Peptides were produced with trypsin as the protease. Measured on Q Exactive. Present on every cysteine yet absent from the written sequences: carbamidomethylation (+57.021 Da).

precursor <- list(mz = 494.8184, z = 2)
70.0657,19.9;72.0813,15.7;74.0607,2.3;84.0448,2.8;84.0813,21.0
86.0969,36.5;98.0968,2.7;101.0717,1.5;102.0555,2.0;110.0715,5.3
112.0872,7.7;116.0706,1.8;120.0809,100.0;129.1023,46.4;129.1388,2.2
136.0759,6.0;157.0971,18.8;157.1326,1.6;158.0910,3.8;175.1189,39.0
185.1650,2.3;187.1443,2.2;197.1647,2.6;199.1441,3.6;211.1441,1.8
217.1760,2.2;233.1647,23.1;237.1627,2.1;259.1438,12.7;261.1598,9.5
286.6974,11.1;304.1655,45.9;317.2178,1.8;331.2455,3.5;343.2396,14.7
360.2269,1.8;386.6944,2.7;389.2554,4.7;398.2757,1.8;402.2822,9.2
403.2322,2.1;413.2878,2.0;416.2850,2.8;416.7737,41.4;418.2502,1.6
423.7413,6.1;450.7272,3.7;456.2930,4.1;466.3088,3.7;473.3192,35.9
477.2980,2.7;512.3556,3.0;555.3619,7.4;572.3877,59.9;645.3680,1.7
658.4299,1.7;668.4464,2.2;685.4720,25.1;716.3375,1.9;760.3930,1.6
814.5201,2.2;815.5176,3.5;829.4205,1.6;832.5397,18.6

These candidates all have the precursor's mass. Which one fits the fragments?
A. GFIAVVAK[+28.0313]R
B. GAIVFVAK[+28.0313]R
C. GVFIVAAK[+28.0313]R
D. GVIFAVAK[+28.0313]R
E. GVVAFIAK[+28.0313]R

C, that is, GVFIVAAK[+28.0313]R. Per candidate, the matched b and y ions number 5 for A, 5 for B, 15 for C, 11 for D and 8 for E.

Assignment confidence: probable, 90%
Peak assignments:
mz,ion
120.0809,imm F
572.3877,y(5)
129.1023,a(2)
304.1655,b(3)
416.7737,y(7)^2
175.1189,y(1)
86.0969,imm L/I
473.3192,y(4)
685.4720,y(6)
233.1647,FI-CO internal
157.0971,b(2)
832.5397,y(7)
72.0813,imm V
343.2396,y(6)^2
286.6974,y(5)^2
261.1598,FI internal
402.2822,y(3)
112.0872,imm R-NH3
555.3619,y(5)-NH3
456.2930,y(4)-NH3
158.0910,y(1)-NH3
466.3088,y(8)^2
815.5176,y(7)-NH3
331.2455,y(2)
668.4464,y(6)-NH3
814.5201,b(8)
237.1627,y(4)^2
398.2757,VAAK[+28.0313] internal
360.2269,VFI internal